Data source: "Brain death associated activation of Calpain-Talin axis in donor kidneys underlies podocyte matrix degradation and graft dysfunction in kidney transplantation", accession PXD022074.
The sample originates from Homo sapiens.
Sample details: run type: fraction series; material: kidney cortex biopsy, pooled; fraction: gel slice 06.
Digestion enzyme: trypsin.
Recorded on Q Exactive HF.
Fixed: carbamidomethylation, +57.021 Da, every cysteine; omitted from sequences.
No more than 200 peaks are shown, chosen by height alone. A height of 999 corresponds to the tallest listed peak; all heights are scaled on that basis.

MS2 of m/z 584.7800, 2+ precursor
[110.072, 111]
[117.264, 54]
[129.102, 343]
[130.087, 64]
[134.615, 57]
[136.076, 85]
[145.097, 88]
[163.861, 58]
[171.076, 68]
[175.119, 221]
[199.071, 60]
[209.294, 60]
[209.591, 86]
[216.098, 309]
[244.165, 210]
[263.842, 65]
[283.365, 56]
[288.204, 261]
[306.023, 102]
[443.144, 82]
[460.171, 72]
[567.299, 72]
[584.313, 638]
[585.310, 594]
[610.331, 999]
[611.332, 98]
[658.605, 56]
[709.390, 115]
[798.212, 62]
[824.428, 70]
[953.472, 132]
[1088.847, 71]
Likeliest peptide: TNEDVPSGPPR
Probability correct: 90%
Formula: C48H77N15O19
Bond coverage: 5 of 10
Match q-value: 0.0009
Source protein: Receptor-type tyrosine-protein phosphatase delta (PTPRD, P23468)
Residues: 706-716
Protein's organism: Homo sapiens
Precursor neutral mass: 1167.545 Da
Fragment matches: 175.119 -> y1 | 199.071 -> b2-17 | 216.098 -> b2 | 443.144 -> b4-17 | 460.171 -> b4 | 610.331 -> y6 | 611.332 -> y6 13C | 709.390 -> y7 | 824.428 -> y8 | 953.472 -> y9